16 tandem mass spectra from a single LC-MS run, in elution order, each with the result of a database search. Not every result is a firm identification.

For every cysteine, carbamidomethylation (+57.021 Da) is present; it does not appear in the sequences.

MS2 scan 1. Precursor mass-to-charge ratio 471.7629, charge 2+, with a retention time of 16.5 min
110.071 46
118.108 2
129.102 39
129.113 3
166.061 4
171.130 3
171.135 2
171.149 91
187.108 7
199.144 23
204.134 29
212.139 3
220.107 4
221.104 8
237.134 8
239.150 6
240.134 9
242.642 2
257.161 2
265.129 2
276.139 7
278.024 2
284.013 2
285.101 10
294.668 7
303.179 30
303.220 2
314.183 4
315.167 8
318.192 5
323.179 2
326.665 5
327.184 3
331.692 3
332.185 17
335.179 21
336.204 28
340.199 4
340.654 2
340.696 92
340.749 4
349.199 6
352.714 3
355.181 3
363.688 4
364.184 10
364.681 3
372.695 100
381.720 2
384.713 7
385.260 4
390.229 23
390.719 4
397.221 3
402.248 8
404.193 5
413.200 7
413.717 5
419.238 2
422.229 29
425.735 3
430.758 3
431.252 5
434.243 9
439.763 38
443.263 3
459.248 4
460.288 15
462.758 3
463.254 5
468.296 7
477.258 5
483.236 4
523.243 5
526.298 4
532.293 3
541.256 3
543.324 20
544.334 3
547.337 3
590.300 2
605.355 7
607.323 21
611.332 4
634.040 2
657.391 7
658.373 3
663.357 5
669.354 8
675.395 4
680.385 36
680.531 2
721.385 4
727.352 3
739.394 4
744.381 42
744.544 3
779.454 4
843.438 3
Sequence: VVHM[Oxidation]KQKG
How sure: 98%
Calculated monoisotopic mass: 941.5117 Da
Share of listed intensity explained: 71%
Backbone bonds with an ion: 7 of 7
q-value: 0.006
Taxon: Homo sapiens
Residues whose order the peaks leave open: none
Labelled peaks: 110.071 (imm(H)); 171.149 (a2); 187.108 (y2-NH3); 199.144 (b2); 204.134 (y2); 237.134 (int(VH)); 257.161 (int(KQ)); 276.139 (int(M[Oxidation]K)); 285.101 (int(HM[Oxidation])); 314.183 (y3-H2O); 315.167 (y3-NH3); 318.192 (b3-H2O); 336.204 (b3); 340.696 (y6-CH4SO²⁺); 364.184 (y6-NH3²⁺); 372.695 (y6²⁺); 390.229 (y7-CH4SO²⁺); 404.193 (int(M[Oxidation]KQ)); 413.717 (y7-NH3²⁺); 419.238 (b4-CH4SO); 422.229 (y7²⁺); 425.735 (b7-NH3²⁺); 434.243 (b7²⁺); 439.763 (prec-CH4SO²⁺); 443.263 (y4-NH3); 460.288 (y4); 462.758 (prec-H2O²⁺); 463.254 (prec-NH3²⁺); 483.236 (b4); 532.293 (int(M[Oxidation]KQK)); 541.256 (int(HM[Oxidation]KQ)); 543.324 (y5-CH4SO); 547.337 (b5-CH4SO); 590.300 (y5-NH3); 607.323 (y5); 611.332 (b5); 675.395 (b6-CH4SO); 680.385 (y6-CH4SO); 721.385 (b6-H2O); 727.352 (y6-NH3); 739.394 (b6); 744.381 (y6); 779.454 (y7-CH4SO)

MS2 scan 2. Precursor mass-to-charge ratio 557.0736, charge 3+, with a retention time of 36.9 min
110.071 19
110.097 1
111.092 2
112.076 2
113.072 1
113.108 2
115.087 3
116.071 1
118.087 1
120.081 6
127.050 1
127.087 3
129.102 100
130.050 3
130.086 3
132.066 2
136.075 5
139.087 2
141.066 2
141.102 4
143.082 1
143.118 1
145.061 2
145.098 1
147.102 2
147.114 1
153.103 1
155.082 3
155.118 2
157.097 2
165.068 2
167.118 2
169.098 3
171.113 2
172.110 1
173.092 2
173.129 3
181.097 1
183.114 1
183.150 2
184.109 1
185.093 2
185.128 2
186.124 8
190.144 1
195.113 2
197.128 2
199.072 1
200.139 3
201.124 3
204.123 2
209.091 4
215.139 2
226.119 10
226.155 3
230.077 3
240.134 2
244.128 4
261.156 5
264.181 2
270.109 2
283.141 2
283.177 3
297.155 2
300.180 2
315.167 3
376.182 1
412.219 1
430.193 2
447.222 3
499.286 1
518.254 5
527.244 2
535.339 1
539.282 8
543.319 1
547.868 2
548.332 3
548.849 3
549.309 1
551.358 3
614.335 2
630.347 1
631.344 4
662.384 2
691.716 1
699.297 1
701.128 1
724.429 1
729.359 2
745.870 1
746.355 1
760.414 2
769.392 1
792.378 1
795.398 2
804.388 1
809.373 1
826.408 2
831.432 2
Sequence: unknown

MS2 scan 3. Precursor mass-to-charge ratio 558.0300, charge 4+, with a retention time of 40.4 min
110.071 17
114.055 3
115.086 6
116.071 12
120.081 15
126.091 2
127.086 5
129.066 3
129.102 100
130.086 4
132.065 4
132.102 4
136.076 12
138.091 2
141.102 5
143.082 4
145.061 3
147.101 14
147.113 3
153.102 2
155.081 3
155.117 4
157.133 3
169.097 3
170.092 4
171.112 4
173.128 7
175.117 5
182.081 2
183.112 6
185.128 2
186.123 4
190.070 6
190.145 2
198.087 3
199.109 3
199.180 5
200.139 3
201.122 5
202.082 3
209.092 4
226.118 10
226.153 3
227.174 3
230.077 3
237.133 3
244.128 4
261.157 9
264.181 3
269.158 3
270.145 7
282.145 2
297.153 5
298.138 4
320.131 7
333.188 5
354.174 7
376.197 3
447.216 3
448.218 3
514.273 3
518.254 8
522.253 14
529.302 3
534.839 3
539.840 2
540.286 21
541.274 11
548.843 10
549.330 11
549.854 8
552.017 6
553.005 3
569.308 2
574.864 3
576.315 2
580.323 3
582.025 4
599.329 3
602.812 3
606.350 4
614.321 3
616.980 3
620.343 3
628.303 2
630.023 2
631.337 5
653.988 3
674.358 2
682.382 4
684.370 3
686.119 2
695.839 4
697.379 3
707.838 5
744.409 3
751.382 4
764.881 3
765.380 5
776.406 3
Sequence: none found

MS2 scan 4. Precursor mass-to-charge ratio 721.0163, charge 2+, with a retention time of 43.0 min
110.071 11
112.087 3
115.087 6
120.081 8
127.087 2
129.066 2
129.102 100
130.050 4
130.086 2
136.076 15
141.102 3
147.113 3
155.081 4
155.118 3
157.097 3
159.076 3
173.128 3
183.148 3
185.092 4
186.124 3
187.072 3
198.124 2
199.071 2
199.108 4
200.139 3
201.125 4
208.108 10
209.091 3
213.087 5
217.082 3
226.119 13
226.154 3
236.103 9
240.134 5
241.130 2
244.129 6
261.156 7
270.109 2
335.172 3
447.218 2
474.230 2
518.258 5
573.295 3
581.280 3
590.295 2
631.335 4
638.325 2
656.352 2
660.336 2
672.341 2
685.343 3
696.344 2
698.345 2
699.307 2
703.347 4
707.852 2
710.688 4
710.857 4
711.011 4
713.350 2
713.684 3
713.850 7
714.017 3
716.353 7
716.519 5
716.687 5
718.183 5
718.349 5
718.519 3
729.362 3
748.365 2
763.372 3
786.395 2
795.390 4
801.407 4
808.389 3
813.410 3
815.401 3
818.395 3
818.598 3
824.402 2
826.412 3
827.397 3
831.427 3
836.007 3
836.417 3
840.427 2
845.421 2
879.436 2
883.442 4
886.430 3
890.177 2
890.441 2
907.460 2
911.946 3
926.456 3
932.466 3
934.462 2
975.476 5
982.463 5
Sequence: none found

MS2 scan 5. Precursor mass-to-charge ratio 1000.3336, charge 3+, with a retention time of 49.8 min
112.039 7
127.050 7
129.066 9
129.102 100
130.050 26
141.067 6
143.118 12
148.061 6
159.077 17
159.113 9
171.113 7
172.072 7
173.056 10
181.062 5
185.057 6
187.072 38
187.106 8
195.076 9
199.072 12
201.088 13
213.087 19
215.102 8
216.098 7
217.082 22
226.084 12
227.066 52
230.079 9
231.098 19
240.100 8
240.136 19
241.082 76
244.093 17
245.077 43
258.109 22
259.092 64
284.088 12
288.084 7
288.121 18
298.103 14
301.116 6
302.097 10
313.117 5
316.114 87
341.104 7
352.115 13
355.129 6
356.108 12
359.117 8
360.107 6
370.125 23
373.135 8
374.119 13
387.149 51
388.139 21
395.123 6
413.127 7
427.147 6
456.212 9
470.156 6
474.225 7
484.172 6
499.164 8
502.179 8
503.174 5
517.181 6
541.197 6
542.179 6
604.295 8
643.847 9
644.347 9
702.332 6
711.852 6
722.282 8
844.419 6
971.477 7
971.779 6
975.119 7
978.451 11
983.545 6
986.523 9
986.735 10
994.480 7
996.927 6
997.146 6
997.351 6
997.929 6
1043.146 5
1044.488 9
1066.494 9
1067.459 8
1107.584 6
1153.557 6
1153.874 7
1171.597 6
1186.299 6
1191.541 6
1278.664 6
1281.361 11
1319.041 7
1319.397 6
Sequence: unassigned

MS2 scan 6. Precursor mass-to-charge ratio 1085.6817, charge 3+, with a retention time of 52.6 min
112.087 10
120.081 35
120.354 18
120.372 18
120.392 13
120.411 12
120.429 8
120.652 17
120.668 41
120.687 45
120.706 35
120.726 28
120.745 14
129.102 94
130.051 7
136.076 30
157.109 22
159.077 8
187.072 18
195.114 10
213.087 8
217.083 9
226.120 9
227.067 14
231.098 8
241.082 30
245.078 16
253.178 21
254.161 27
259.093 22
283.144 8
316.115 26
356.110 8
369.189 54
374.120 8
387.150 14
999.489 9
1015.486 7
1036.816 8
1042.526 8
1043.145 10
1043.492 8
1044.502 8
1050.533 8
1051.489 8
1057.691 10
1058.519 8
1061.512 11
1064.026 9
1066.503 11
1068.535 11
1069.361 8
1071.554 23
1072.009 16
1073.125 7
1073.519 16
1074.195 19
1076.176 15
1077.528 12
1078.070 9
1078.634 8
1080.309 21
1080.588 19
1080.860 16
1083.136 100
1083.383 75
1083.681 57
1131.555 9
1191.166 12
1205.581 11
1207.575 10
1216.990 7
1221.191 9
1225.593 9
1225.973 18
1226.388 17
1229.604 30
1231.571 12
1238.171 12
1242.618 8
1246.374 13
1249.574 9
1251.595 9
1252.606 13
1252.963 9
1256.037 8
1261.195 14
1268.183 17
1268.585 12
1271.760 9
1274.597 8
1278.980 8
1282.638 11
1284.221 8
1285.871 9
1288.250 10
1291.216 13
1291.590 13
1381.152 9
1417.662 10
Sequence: not identified

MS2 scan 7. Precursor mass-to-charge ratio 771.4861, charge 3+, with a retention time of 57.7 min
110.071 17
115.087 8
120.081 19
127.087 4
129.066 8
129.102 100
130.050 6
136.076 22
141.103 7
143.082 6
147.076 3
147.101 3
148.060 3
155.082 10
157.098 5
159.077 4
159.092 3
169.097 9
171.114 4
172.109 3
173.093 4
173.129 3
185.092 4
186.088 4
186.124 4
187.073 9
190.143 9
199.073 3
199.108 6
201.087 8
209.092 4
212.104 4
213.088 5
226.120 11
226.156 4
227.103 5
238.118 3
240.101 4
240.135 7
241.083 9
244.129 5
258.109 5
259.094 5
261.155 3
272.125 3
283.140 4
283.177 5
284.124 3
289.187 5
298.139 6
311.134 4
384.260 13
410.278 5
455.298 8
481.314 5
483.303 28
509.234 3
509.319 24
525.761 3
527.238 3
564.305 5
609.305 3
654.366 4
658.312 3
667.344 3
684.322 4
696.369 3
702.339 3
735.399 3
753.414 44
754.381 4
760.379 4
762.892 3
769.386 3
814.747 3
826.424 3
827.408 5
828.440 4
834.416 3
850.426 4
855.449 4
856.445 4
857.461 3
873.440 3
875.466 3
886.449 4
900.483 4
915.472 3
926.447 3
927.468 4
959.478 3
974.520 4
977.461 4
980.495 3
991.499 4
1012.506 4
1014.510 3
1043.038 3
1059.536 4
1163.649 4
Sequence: no reliable match

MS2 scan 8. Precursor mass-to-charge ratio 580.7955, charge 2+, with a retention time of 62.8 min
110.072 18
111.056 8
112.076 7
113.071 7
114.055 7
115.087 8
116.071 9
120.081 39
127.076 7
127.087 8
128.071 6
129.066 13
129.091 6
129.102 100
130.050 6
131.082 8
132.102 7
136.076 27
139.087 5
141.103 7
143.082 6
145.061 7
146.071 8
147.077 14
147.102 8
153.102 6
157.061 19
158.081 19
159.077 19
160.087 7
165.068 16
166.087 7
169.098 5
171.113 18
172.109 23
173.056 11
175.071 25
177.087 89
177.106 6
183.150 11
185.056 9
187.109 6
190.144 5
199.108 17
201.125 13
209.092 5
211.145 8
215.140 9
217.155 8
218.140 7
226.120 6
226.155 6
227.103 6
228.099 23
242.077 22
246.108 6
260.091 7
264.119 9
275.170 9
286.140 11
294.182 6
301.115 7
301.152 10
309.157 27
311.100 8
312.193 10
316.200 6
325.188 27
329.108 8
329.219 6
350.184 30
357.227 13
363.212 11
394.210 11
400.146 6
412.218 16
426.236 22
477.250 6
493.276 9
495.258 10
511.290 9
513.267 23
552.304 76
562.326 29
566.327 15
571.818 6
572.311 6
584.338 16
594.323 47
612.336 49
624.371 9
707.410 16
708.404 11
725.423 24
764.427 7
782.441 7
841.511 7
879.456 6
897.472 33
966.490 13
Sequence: TPLNSVLGDSSA
How sure: 99%
Calculated monoisotopic mass: 1159.5721 Da
Share of listed intensity explained: 36%
Backbone bonds with an ion: 9 of 11
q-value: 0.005
Taxon: Homo sapiens
Residues whose order the peaks leave open: T1-P2, S11-A12
Labelled peaks: 159.077 (y2-H2O); 171.113 (a2); 177.087 (y2); 199.108 (b2); 246.108 (y3-H2O); 264.119 (y3); 286.140 (int(LGD)); 294.182 (b3-H2O); 301.152 (int(NSV)); 312.193 (b3); 325.188 (int(PLN)); 412.218 (int(PLNS)); 426.236 (b4); 495.258 (b5-H2O); 511.290 (int(PLNSV)); 513.267 (b5); 584.338 (a6); 594.323 (b6-H2O); 612.336 (b6); 624.371 (int(PLNSVL)); 707.410 (b7-H2O); 725.423 (b7); 764.427 (b8-H2O); 782.441 (b8); 879.456 (b9-H2O); 897.472 (b9); 966.490 (b10-H2O)

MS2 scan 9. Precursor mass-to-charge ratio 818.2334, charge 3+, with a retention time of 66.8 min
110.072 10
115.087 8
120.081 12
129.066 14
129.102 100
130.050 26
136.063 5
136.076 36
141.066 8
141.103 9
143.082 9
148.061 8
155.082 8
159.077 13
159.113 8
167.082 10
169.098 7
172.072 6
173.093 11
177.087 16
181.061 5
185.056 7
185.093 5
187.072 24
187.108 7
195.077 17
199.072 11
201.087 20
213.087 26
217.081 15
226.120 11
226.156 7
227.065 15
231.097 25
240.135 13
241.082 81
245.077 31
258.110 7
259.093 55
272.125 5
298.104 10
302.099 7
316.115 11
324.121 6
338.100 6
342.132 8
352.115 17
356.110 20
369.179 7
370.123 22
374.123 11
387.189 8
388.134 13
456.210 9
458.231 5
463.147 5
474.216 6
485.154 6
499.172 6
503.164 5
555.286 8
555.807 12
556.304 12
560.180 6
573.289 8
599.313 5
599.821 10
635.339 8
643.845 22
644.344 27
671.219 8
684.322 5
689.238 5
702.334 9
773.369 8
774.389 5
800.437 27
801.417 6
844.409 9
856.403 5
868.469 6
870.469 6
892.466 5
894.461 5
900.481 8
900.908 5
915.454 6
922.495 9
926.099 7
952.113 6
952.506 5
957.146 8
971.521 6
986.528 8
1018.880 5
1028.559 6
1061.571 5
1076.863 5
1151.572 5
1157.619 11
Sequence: no peptide assigned

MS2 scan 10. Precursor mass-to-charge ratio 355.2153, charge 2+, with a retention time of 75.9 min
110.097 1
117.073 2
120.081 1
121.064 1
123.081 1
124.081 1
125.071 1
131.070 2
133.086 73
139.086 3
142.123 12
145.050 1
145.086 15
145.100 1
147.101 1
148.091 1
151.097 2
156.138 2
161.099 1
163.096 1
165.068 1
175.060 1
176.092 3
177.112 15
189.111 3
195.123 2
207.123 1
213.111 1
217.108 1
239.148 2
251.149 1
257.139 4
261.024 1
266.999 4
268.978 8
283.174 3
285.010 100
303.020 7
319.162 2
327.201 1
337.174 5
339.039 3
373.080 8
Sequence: none found

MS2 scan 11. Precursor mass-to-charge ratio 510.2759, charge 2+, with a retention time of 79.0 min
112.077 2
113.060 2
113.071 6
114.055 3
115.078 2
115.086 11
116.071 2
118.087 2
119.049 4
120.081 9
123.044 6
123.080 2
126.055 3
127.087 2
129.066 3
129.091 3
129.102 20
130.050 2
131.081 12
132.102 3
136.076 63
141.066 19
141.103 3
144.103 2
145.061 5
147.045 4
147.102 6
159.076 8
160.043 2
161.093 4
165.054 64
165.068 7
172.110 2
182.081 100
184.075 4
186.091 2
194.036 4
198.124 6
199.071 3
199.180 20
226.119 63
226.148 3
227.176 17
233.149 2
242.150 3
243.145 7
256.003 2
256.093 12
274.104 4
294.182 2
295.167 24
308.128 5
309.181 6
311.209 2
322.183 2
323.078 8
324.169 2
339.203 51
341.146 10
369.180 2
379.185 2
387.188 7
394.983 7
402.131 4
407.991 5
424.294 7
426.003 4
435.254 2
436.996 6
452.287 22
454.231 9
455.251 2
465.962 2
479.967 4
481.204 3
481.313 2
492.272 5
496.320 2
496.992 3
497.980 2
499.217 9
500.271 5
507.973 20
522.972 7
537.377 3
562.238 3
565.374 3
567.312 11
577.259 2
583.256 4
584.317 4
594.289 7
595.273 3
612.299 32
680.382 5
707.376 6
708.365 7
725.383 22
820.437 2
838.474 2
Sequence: GTDPQLLLY
How sure: 95%
Calculated monoisotopic mass: 1018.5335 Da
Share of listed intensity explained: 46%
Backbone bonds with an ion: 6 of 8
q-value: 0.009
Taxon: Homo sapiens
Residues whose order the peaks leave open: G1-T2, P4-Q5
Labelled peaks: 131.081 (a2); 136.076 (imm(Y)); 141.066 (b2-H2O); 159.076 (b2); 182.081 (y1); 256.093 (b3-H2O); 274.104 (b3); 295.167 (y2); 339.203 (int(PQL)); 341.146 (int(DPQ)); 452.287 (int(PQLL)); 454.231 (int(DPQL)); 481.204 (b5-H2O); 499.217 (b5); 565.374 (int(PQLLL)); 594.289 (b6-H2O); 595.273 (b6-NH3); 612.299 (b6); 707.376 (b7-H2O); 725.383 (b7); 838.474 (b8)

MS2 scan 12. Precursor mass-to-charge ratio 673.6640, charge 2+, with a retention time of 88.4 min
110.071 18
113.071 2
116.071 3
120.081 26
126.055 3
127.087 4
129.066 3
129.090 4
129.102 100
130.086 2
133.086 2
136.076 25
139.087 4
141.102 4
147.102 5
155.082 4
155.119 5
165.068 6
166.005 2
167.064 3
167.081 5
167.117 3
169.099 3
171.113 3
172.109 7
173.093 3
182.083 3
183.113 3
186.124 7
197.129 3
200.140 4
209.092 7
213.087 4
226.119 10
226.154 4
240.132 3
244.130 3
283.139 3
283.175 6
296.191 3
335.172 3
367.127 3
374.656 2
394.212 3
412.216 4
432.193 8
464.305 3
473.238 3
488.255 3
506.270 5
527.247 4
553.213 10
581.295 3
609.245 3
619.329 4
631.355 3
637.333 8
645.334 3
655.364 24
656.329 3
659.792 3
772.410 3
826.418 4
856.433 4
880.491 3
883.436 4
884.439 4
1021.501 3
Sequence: unknown

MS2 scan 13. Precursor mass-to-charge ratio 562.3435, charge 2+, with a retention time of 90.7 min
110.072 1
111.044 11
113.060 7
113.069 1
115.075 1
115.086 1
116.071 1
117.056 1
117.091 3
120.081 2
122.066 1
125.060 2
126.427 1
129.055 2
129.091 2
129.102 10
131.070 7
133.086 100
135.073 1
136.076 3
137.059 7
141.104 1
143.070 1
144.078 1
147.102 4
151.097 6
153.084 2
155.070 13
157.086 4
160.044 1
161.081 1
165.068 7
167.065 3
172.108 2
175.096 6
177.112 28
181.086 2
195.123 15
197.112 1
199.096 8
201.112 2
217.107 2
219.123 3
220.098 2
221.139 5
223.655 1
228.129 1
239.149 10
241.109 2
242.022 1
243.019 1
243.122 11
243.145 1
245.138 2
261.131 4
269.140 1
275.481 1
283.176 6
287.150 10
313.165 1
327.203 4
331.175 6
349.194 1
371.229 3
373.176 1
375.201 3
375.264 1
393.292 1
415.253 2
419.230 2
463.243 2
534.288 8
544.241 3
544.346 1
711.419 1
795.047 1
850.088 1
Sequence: unassigned

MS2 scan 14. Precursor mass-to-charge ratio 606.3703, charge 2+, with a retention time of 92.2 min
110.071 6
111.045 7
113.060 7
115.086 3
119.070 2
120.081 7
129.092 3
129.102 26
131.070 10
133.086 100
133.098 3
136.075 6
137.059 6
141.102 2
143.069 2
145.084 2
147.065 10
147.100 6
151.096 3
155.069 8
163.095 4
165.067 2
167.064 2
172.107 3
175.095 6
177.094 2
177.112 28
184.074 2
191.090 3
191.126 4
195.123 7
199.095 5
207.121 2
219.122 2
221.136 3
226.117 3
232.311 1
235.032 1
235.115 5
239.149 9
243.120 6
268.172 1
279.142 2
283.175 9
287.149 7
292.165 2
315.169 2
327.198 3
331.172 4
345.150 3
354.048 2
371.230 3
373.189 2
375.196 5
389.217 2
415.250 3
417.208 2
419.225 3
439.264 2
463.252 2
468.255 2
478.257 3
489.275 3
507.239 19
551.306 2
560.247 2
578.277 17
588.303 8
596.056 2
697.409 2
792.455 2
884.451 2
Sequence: no reliable match

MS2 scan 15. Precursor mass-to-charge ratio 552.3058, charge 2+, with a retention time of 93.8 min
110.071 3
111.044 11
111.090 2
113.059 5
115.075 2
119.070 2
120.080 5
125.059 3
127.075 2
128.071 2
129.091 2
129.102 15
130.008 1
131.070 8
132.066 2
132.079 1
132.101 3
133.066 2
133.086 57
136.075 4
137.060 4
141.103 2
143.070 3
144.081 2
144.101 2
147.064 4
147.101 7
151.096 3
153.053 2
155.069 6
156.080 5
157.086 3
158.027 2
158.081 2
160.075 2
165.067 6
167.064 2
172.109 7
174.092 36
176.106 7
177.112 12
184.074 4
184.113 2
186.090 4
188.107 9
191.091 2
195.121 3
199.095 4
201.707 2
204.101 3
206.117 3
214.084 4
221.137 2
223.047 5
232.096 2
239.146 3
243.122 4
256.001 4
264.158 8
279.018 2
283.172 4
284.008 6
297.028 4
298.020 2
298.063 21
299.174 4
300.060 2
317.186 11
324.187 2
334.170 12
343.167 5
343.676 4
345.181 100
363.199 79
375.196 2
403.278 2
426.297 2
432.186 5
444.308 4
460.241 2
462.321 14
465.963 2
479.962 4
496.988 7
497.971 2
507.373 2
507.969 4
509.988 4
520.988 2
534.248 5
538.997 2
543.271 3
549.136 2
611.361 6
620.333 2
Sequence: no confident match

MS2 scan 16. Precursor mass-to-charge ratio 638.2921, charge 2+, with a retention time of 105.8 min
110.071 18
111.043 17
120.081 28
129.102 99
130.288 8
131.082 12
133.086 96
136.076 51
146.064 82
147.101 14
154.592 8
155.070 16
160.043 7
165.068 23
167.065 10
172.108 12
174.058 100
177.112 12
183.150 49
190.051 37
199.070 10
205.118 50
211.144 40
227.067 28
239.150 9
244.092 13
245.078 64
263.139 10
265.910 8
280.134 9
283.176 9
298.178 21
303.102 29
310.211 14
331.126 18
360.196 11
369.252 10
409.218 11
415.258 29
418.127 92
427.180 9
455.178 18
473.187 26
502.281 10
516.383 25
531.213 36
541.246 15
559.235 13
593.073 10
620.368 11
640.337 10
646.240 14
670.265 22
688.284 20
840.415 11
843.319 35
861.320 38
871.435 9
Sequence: [Acetyl]-MEDLDQSPLVS
How sure: 99%
Calculated monoisotopic mass: 1274.5700 Da
Share of listed intensity explained: 39%
Backbone bonds with an ion: 8 of 10
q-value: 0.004
Taxon: Homo sapiens
Residues whose order the peaks leave open: P8-L9, V10-S11
Labelled peaks: 146.064 (a1); 174.058 (b1); 205.118 (y2); 298.178 (int(SPL)); 303.102 (b2); 310.211 (int(PLV)); 331.126 (int(DQS)); 415.258 (y4); 418.127 (b3); 473.187 (int(EDLD)); 502.281 (y5); 531.213 (b4); 646.240 (b5); 843.319 (b7-H2O); 861.320 (b7)

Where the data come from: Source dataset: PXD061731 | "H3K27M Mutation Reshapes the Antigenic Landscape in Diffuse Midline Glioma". The origin of the sample is Homo sapiens. The study asks how the H3K27M histone mutation shapes HLA class I peptide presentation in paediatric diffuse midline glioma. Patient-derived H3K27M-mutant cell lines and isogenic lines with the mutant allele knocked out were profiled by immunopeptidomics, basal and after IFN-gamma stimulation. This subset holds the untreated BT245 parental and knockout samples, each as two acetonitrile fraction pools. Sample details: strain: BT245; material: cells; genotype: H3K27M knockout (mutant H3F3A allele disrupted); health: diffuse midline glioma, H3K27-altered; treatment: untreated; medium: tumour stem medium; extract: HLA class I immunoprecipitation (W6/32). No digest: the peptides were measured without adding a protease. Measured on Orbitrap Exploris 480 (HCD).